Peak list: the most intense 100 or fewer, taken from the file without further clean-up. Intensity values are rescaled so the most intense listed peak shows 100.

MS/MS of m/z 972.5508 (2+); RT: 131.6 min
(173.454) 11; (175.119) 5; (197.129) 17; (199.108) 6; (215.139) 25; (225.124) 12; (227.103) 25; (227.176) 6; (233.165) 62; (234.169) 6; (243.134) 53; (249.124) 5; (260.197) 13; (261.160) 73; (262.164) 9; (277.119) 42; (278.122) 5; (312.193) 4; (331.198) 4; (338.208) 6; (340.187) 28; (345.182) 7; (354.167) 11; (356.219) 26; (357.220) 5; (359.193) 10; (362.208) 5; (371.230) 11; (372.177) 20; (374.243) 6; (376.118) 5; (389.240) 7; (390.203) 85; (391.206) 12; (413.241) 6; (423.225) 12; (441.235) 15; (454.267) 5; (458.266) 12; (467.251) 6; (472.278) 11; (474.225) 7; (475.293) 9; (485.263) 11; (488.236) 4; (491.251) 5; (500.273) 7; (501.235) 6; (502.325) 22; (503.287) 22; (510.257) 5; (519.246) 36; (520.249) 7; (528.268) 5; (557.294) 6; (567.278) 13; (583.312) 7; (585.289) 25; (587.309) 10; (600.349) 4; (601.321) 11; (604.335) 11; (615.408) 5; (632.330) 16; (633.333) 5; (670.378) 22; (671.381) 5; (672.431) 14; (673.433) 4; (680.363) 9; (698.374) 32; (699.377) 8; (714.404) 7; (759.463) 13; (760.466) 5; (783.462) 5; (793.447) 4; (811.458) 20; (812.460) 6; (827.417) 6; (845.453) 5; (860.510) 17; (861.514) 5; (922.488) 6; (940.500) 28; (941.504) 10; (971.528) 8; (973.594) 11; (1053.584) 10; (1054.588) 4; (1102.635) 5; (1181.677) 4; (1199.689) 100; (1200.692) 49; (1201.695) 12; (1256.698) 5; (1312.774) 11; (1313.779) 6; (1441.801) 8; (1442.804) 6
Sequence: LFEIEIPEITSGIIEIK 99%
Calculated mass: 1943.0867 Da; Precursor error: +0.2 ppm; Intensity explained: 58%; Bonds covered: 13 of 16; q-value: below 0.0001; Protein's organism: Fusobacterium nucleatum; Neutral mass: 1943.087 Da; Residues whose order the peaks leave open: L1-F2, E8-I9, I16-K17
Ions assigned: {"233.165": "a(2)+", "234.169": "a(2)+ isotope", "260.197": "y(2)+", "261.160": "b(2)+", "262.164": "b(2)+ isotope", "338.208": "internal IEI-H2O", "340.187": "internal EIP", "354.167": "internal EIE-H2O", "356.219": "internal IEI", "357.220": "internal IEI isotope", "359.193": "internal ITSG", "362.208": "a(3)+", "371.230": "y(3)-H2O+", "372.177": "internal EIE", "389.240": "y(3)+", "390.203": "b(3)+", "391.206": "b(3)+ isotope", "413.241": "internal GIIE", "441.235": "internal PEIT", "475.293": "a(4)+", "485.263": "internal EIEI", "502.325": "y(4)+", "503.287": "b(4)+", "519.246": "internal FEIE", "520.249": "internal FEIE isotope", "528.268": "internal PEITS", "585.289": "internal PEITSG", "600.349": "y(11)++", "604.335": "a(5)+", "615.408": "y(5)+", "632.330": "b(5)+", "633.333": "b(5)+ isotope", "672.431": "y(6)+", "673.433": "y(6)+ isotope", "759.463": "y(7)+", "760.466": "y(7)+ isotope", "860.510": "y(8)+", "861.514": "y(8)+ isotope", "1102.635": "y(10)+", "1181.677": "y(11)-H2O+", "1199.689": "y(11)+", "1200.692": "y(11)+ isotope", "1201.695": "y(11)+ 2nd isotope", "1312.774": "y(12)+", "1313.779": "y(12)+ isotope"}

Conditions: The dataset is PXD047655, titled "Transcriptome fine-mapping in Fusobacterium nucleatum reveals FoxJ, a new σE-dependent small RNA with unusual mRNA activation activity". The sample was sourced from Fusobacterium nucleatum subsp. nucleatum ATCC 23726. Recorded for this sample: strain: ATCC 23726; material: cells; genome: NZ_CP028109.1. The proteins had been digested by trypsin. Note that the data were acquired on Orbitrap Fusion with HCD fragmentation.